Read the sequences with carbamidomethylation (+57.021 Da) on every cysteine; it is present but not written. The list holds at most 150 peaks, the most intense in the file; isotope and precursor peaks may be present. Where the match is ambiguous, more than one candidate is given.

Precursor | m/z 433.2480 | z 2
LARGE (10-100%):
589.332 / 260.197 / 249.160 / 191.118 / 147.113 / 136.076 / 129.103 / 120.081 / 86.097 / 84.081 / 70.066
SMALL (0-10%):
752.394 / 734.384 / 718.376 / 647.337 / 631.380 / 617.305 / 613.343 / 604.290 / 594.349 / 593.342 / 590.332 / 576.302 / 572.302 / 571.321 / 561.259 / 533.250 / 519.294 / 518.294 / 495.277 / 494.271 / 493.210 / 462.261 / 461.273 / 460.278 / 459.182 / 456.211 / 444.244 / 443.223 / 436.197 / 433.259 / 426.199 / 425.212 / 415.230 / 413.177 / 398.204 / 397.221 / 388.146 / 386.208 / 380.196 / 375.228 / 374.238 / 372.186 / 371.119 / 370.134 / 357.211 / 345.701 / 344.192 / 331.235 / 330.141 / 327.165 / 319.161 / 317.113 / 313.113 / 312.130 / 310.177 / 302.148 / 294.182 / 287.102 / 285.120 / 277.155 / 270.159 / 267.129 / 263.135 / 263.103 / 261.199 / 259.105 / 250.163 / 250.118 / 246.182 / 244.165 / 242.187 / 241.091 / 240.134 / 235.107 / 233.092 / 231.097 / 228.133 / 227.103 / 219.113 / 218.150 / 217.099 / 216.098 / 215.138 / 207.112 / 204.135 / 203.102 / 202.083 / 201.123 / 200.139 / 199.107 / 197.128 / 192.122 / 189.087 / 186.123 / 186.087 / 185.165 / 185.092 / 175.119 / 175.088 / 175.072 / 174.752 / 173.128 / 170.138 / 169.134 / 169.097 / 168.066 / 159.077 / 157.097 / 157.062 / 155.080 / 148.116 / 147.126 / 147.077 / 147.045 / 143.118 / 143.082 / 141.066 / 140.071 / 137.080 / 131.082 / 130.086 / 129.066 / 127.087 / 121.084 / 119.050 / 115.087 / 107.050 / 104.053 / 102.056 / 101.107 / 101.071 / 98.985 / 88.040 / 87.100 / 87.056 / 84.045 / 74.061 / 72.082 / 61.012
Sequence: LYAGSNIK - 0.99
PTMs: none | Chemical formula: C39H64N10O12 | Mass error: +12.6 ppm | Matched intensity: 59% | From protein: Thioredoxin reductase 1, cytoplasmic (TXNRD1, A0ABI7XWG7) | Species: Felis catus | Neutral mass: 864.481 Da | Residues whose order the peaks leave open: none
Fragment assignments: K-NH3 immonium 84.081, L/I immonium 86.097, N immonium 87.056, L/I immonium isotope 87.100, int(AG-CO) 101.071, K immonium 101.107, int(AG) 129.066, y1-H2O 129.103, y1-NH3 130.086, Y immonium 136.076, Y immonium isotope 137.080, y1 147.113, y1 isotope 148.116, int(NI-CO) 200.139, int(SN) 202.083, int(YA-CO) 207.112, int(AGS) 216.098, int(NI) 228.133, int(YA) 235.107, y2-H2O 242.187, a2 249.160, a2 isotope 250.163, int(GSN) 259.105, y2 260.197, y2 isotope 261.199, b2 277.155, int(AGSN) 330.141, y3-NH3 357.211, int(GSNI) 372.186, y3 374.238, y4-NH3 444.244, y4 461.273, y5 518.294, y5 isotope 519.294, y6-H2O 571.321, y6-NH3 572.302, y6 589.332, y6 isotope 590.332, y7-H2O 734.384, y7 752.394

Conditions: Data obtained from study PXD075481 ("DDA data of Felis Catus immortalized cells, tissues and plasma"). This sample is of Felis catus origin. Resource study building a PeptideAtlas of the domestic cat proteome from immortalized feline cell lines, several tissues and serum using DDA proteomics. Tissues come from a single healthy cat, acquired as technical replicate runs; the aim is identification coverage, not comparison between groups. Protease used: trypsin. Data were collected with HCD fragmentation on Q Exactive HF.